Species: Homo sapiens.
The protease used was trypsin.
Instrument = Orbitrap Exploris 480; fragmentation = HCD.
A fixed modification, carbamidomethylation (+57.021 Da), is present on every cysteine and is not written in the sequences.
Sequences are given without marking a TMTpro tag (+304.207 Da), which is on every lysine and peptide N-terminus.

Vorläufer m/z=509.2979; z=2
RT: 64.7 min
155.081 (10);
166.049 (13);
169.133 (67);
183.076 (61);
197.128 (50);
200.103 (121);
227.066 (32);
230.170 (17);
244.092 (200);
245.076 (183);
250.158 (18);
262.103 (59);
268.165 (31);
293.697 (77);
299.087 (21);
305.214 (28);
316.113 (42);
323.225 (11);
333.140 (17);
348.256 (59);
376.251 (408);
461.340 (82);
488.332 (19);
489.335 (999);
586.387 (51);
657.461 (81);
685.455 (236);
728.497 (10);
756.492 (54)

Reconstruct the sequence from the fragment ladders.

In neutral form, the 2+ precursor at m/z 509.2979 has a mass of 1016.581 Da.

Here is the b series, read from the N-terminus and starting from a proton (1.007):
b1 376.251: +375.244 = A with the terminal +304.21
b2 489.335: +113.084 = L/I
b3 586.387: +97.052 = P
b4 685.455: +99.068 = V
b5 756.492: +71.037 = A
Step from the final b ion to the whole peptide (MH+ - H2O): 243.09 = possibly D + Q, or E + N, or G + W (order not shown)

Putting the steps together: ALPVA<gap 243.09>. This is not a full sequence. Read L as L or I.

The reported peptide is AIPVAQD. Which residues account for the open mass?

- QD: calculated 243.086, observed 243.09
Peptide mass: 1016.583 Da (calculated).

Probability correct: 0.98
Explained peaks:
- 169.133: int. PV-CO
- 197.128: int. PV
- 200.103: int. AQ
- 244.092: y2-H2O
- 245.076: y2-NH3
- 262.103: y2
- 268.165: int. PVA
- 305.214: whole tag
- 316.113: y3-NH3
- 333.140: y3
- 348.256: a1
- 376.251: b1
- 461.340: a2
- 489.335: b2
- 586.387: b3
- 657.461: a4
- 685.455: b4
- 728.497: a5
- 756.492: b5